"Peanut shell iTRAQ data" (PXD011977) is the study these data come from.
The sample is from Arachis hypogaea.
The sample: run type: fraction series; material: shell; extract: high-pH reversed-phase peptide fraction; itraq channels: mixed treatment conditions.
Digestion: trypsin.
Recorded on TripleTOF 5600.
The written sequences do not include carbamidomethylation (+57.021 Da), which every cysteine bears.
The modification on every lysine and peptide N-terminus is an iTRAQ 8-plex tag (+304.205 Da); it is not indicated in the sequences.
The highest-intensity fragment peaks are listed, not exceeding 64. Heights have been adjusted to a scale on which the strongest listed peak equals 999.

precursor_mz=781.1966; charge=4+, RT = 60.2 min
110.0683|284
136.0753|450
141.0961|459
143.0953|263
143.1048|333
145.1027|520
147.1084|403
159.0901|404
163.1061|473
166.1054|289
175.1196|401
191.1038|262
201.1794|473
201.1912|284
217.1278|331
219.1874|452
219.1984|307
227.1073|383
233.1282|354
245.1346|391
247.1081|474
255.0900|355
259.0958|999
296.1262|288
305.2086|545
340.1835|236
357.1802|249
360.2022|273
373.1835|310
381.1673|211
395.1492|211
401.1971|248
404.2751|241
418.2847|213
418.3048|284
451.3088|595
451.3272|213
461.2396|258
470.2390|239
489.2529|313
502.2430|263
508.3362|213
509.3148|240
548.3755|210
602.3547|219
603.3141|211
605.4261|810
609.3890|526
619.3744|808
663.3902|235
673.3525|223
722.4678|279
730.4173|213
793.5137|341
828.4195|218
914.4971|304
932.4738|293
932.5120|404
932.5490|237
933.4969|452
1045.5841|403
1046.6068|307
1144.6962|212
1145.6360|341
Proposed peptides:
1) LSNPTDIVLPELPYVEMLALTGK, probability 0.90
Mods: only the fixed ones
Calculated monoisotopic mass: 3120.7606 Da
Precursor mass error: -1.1 ppm
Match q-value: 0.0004
Protein: Ig-like domain-containing protein (Ahy_A03g012942, A0A445DUH8)
Protein's organism: Arachis hypogaea
Measured neutral mass: 3120.757 Da
Order not fixed by the main ion series: S2-N3, P4-D6, V8-L18, G22-K23
Fragment ions:
508.3362	y2
609.3890	y3
722.4678	y4
793.5137	y5
418.3048	b1
619.3744	b3
932.5120	b6
1045.5841	b7
602.3547	b3-NH3
914.4971	b6-H2O
136.0753	Imm-Y